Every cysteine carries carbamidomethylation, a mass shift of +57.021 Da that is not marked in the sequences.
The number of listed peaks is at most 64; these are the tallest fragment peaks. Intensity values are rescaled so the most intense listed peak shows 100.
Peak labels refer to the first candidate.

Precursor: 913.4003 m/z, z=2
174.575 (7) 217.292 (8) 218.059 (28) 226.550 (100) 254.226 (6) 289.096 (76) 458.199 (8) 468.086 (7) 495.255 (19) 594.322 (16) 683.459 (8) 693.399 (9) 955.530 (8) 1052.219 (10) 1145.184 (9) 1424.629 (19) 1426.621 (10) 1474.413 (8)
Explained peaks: 218.059: b2 | 289.096: b3 | 495.255: y4 | 594.322: y5
Candidate sequences:
  CGALDEEDNEVVNAYK 90%
Chemical formula: C75H116N20O31S
Theoretical neutral mass: 1824.7836 Da
Explained intensity: 39%
Bonds covered: 4 of 15
Protein: Cytochrome P450 (FOMPIDRAFT_1033094, S8DQQ5)
Position in protein: 196-211

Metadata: Source organism: Fomitopsis pinicola. Peptides were generated by digestion with trypsin. Acquisition instrument: Orbitrap Exploris 480.